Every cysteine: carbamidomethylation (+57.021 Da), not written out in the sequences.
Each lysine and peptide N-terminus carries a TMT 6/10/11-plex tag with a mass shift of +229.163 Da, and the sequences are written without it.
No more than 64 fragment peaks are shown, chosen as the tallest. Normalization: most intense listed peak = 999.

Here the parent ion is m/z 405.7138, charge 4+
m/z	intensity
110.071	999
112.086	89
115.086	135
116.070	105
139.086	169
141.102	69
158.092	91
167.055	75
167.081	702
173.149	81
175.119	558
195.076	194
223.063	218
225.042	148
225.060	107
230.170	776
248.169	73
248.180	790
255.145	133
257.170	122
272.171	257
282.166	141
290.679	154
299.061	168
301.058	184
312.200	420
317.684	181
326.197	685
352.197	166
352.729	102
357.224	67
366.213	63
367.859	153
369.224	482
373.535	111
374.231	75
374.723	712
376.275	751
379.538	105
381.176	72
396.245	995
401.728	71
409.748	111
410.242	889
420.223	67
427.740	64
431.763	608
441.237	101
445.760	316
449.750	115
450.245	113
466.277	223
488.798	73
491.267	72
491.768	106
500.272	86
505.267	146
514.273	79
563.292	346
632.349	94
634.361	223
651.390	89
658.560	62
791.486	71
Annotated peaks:
110.071	imm. H
112.086	imm. R-NH3
158.092	y1-NH3
175.119	y1
230.170	intact tag
255.145	y2-NH3
272.171	y2
282.166	b3-NH3 2+
290.679	b3 2+
317.684	b4-NH3 2+
326.197	b4 2+
352.197	y3-NH3
366.213	b5-NH3 2+
369.224	y3
374.723	b5 2+
401.728	b6-NH3 2+
410.242	b6 2+
445.760	b7 2+
466.277	y4
500.272	y11-H3PO4 2+
632.349	y6-H3PO4
634.361	b4-NH3
651.390	b4
Peptide matches:
1. RHGAPAAPS(ph)PPPR [firm, 99%]
Modifications: phosphorylation on S9
Molecular formula: C65[13C]4H112N22[15N]O20P
Theoretical neutral mass: 1618.8296 Da
Precursor error: -2.2 ppm
Explained intensity: 47%
Backbone bonds with an ion: 9 of 12
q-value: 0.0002
Source protein: TBC1 domain family member 10B (TBC1D10B, Q4KMP7)
Residues: 14-26
Precursor neutral mass: 1618.826 Da

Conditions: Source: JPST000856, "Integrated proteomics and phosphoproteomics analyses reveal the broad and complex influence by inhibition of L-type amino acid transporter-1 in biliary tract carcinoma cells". Species: Homo sapiens. Experimental condition: strain: HuCCT1; material: biliary tract cancer cells; extract: IMAC phosphopeptide enrichment. Proteolytic enzyme: trypsin. The mass spectrometer was Q Exactive.